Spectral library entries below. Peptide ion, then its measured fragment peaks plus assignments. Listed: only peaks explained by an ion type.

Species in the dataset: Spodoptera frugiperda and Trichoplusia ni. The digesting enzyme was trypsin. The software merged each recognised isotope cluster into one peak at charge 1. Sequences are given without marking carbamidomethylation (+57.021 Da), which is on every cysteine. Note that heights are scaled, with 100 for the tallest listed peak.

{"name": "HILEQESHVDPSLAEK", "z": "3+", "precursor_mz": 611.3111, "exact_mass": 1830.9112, "mz": [110.071,223.155,251.150,644.361,129.102,147.113,130.086,1188.562,258.145,347.191,1354.635,1831.905,759.387,346.223,276.154,1372.646,199.180,974.467,946.473,837.409,858.456,1581.780,227.175], "int": [100.0,62.0,35.5,31.9,30.6,28.2,21.7,21.4,13.9,10.6,10.5,9.9,9.8,8.7,8.2,8.1,8.1,7.9,7.1,6.7,6.1,6.0,5.9], "label": ["imm H","a2","b2","y6","y1-18","y1","y1-17","b10","y2-18","y3","b12-18","parent","y7","b3-18","y2","b12","internal-IL-28","b8","a8","b7","y8","y14","internal-IL"]}
Match probability: 0.99

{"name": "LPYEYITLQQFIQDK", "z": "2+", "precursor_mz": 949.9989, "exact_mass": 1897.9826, "mz": [233.129,136.076,1120.599,261.124,553.229,211.144,183.149,293.113,503.250,262.141,373.171,638.318,666.313,215.139,650.351,372.189,1233.684,778.405,147.113,1396.747,1019.554,120.081,889.441,906.468,374.210,129.103,761.383,242.150,456.177,130.087], "int": [100.0,98.1,90.1,88.3,85.3,82.3,78.1,55.7,53.8,48.9,47.9,47.4,46.1,45.3,45.0,44.9,43.8,40.1,34.3,32.9,31.2,29.9,29.1,27.9,27.5,25.7,25.5,22.6,20.9,19.3], "label": ["internal-PY-28","imm Y","y9","internal-PY","internal-PYEY","b2","a2","internal-YE","b4","y2","y3-17","a5","b5","internal-IT","y5","y3-18","y10","y6","y1","y11","y8","imm F","y7-17","y7","b3","y1-18","b6-18","internal-LQ","internal-YEY","y1-17"]}
Match probability: 0.99

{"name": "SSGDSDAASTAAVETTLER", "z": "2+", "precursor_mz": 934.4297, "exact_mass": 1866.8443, "mz": [1177.606,1248.650,1090.574,989.526,918.489,175.119,1319.681,748.385,847.453,619.342,304.161,347.119,260.088,1434.713,175.071,531.167,602.203,214.083,274.102,1521.734,518.294,203.066], "int": [100.0,65.8,49.6,44.4,44.4,35.3,29.1,28.8,28.3,21.9,16.9,15.2,14.6,14.1,11.7,10.8,8.9,8.8,8.7,8.4,8.4,7.8], "label": ["y11","y12","y10","y9","y8","y1","y13","y6","y7","y5","y2","b4","internal-SGD","y14","b2","b6-18","b7-18","b3-18","internal-SDA","y15","y4","internal-DS"]}
Match probability: 0.99